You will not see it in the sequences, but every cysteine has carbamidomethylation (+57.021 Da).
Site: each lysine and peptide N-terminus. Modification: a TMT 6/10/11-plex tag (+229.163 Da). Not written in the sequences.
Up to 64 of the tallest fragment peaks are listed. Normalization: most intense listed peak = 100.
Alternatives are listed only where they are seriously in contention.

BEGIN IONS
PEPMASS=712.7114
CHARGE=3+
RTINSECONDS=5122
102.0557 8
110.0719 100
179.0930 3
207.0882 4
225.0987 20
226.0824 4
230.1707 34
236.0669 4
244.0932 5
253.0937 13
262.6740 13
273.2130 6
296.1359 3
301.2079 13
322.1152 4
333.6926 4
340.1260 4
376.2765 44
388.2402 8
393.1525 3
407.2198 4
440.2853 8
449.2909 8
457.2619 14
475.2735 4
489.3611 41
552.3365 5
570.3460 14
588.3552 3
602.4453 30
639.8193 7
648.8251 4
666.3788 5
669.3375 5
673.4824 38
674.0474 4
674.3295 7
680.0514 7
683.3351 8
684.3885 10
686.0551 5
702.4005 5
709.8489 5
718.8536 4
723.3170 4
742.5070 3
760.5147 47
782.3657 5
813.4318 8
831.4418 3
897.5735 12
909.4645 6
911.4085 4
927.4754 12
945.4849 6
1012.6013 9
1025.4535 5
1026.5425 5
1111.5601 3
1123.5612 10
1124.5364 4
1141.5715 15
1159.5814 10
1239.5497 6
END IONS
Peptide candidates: {"ASS[+79.9663]LNENVDHSALLK": "98%"}
Precursor mass error: +4.4 ppm
Explained intensity: 82%
Bonds covered: 12 of 14
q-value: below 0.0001
Protein: Neurabin-2 (Ppp1r9b, Q6R891)
Location: 98-112
Taxon: Mus musculus
Stretches of unproven order: S3-N5
Annotation: 102.0557 (Imm-E); 110.0719 (Imm-H); 207.0882 (internal HS-H2O); 225.0987 (internal HS); 226.0824 (internal NE-H2O); 230.1707 (tag ion); 244.0932 (internal NE); 253.0937 (internal DH); 273.2130 (a1); 296.1359 (internal HSA); 301.2079 (b1); 322.1152 (internal DHS-H2O); 340.1260 (internal DHS); 376.2765 (y1); 388.2402 (b2); 440.2853 (y6-H2O++); 449.2909 (y6++); 457.2619 (b3-H3PO4); 489.3611 (y2); 570.3460 (b4-H3PO4); 602.4453 (y3); 639.8193 (b10-H3PO4++); 673.4824 (y4); 680.0514 (parent-H3PO4+++); 683.3351 (b11-H3PO4++); 684.3885 (b5-H3PO4); 718.8536 (b12-H3PO4++); 723.3170 (b11-H2O++); 742.5070 (y5-H2O); 760.5147 (y5); 782.3657 (b5); 813.4318 (b6-H3PO4); 897.5735 (y6); 911.4085 (b6); 927.4754 (b7-H3PO4); 1012.6013 (y7); 1025.4535 (b7); 1026.5425 (b8-H3PO4); 1141.5715 (b9-H3PO4); 1239.5497 (b9)

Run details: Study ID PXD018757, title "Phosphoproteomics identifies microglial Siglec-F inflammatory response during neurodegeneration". The biological material was derived from Mus musculus. The sample: method: TMT labelled, phosphopeptide enrichment, LC-MS/MS. Enzyme used for proteolysis: trypsin. Fragmentation type: HCD.